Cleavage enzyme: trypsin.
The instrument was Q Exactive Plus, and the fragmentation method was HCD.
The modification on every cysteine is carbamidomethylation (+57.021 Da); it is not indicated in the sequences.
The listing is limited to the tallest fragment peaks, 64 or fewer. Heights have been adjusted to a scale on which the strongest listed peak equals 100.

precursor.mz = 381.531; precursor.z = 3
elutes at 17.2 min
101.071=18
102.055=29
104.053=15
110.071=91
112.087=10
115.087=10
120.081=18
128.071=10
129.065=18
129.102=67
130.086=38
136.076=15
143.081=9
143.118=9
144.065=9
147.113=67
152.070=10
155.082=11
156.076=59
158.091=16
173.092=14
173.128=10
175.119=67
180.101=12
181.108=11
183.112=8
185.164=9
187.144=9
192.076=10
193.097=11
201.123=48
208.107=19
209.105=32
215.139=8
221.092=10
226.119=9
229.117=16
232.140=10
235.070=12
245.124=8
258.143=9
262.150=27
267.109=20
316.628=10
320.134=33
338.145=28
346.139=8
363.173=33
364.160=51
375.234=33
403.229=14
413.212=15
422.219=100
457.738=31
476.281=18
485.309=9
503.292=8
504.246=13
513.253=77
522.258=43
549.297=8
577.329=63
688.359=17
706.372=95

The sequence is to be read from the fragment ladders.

The precursor m/z of 381.531 at charge 3+ translates to a neutral mass of 1141.571 Da.

The y series is read from the C-terminus and starts from water plus a proton (19.018):
y1 175.119: +156.101 = R
y2 262.150: +87.031 = S
y3 375.234: +113.084 = L/I
y4 476.281: +101.047 = T
y5 577.329: +101.048 = T
y6 706.372: +129.043 = E
Final y -> MH+: 436.21 = a stretch of undetermined residues

Reading, N- to C-terminus: [436.21]ETTLSR (unresolved stretches are given as masses). L stands for leucine or isoleucine, which have the same mass.

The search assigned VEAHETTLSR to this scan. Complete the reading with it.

436.21 Da is VEAH, whose residues add up to 436.207.
Its calculated mass is 1141.573 Da, and the precursor gives 1141.571.

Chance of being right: 0.99
Assignments:
102.055: E immonium
110.071: H immonium
112.087: R-NH3 immonium
158.091: y1-NH3
175.119: y1
181.108: internal-AH-CO
187.144: internal-TL-CO
201.123: a2
209.105: internal-AH
215.139: internal-TL
229.117: b2
245.124: y2-NH3
262.150: y2
267.109: internal-HE
320.134: internal-EAH-H2O
338.145: internal-EAH
375.234: y3
413.212: y7-H2O^2+
422.219: y7^2+
457.738: y8^2+
476.281: y4
513.253: y9-H2O^2+
522.258: y9^2+
577.329: y5
688.359: y6-H2O
706.372: y6